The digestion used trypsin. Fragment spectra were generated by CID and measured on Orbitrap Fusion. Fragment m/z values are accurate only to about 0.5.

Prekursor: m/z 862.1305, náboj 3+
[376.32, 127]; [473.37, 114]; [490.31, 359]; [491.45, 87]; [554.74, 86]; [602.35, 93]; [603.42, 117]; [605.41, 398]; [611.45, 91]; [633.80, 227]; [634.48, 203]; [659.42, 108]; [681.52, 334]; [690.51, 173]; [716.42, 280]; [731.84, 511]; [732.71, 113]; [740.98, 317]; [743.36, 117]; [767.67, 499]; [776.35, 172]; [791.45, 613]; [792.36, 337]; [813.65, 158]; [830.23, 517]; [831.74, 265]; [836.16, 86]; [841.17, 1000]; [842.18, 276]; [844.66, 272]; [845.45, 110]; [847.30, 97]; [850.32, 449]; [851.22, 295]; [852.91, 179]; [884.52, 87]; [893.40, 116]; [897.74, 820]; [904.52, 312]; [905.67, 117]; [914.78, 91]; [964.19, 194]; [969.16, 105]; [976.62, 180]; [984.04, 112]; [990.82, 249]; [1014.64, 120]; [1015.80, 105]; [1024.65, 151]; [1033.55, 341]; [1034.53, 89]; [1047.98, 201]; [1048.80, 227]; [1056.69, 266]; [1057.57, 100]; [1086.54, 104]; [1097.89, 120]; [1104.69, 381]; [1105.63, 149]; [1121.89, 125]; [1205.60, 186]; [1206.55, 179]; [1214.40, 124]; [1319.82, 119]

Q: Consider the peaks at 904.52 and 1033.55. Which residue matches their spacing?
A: Observed 129.03, residue mass 129.04, matched to glutamate (E).

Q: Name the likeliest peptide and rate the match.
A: [TMT6plex]-SIQTPQSHGTLTAELWDNK[TMT6plex]
Certainty: almost certain

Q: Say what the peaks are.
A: 376.32 = y1 | 490.31 = y2 | 491.45 = y2 13C | 554.74 = b8^2 | 603.42 = y8^2 | 605.41 = y3 | 633.80 = b10^2 | 659.42 = b4 | 681.52 = b11-H2O^2 | 690.51 = b11^2 | 740.98 = b12^2 | 767.67 = b13-H2O^2 | 776.35 = b13^2 | 791.45 = y4 | 792.36 = y4 13C | 841.17 = b14^2 | 884.52 = b6 | 897.74 = b15^2 | 904.52 = y5 | 905.67 = y5 13C | 990.82 = b16^2 | 1033.55 = y6 | 1034.53 = y6 13C | 1047.98 = b17^2 | 1104.69 = y7 | 1105.63 = y7 13C | 1205.60 = y8 | 1206.55 = y8 13C

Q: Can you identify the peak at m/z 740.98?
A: That peak, m/z 740.98, is b12^2: the first 12 residues (SIQTPQSHGTLT), charge 2+.

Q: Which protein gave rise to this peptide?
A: Protein PRRC2C (PRRC2C, Q9Y520), residues 1977 to 1995.

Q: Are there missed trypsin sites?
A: No missed cleavages.

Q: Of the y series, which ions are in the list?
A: y1, y2, y3, y4, y5, y6, y7 and y8.